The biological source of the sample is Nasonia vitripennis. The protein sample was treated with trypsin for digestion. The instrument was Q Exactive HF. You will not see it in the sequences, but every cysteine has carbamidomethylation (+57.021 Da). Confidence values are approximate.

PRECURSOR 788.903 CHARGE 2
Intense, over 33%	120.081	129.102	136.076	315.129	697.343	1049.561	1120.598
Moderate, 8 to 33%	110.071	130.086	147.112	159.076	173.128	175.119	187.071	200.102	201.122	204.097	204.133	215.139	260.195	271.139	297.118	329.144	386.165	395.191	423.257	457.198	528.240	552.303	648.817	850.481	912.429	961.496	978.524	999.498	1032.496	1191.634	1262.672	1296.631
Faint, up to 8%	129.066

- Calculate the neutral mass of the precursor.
  Multiplying (m/z − 1.00728) by 2 gives a neutral mass of 1575.791 Da.

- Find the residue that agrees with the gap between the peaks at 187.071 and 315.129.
  Gap: 128.058 | Match: glutamine (Q) | Residue mass: 128.059

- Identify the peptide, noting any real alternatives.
  DAQAAAAQNALEYLK
Probability correct: 99%
Could also be: none found

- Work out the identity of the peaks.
  147.112	y1
260.195	y2
423.257	y3
552.303	y4
978.524	y8
1049.561	y9
1120.598	y10
1191.634	y11
1262.672	y12
187.071	b2
315.129	b3
386.165	b4
528.240	b6
129.102	y1-H2O
130.086	y1-NH3
961.496	y8-NH3
297.118	b3-H2O
159.076	a2
200.102	int(AQ)
271.139	int(AQA)
136.076	immonium Y

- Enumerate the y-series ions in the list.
  y1, y2, y3, y4, y8, y9, y10, y11 and y12.

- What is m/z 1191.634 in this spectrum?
  Ion: y11. m/z: 1191.634. Corresponds to the last 11 residues (AAAQNALEYLK), charge 1+.

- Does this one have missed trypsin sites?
  Count: 0.

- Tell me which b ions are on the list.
  b2, b3, b4 and b6.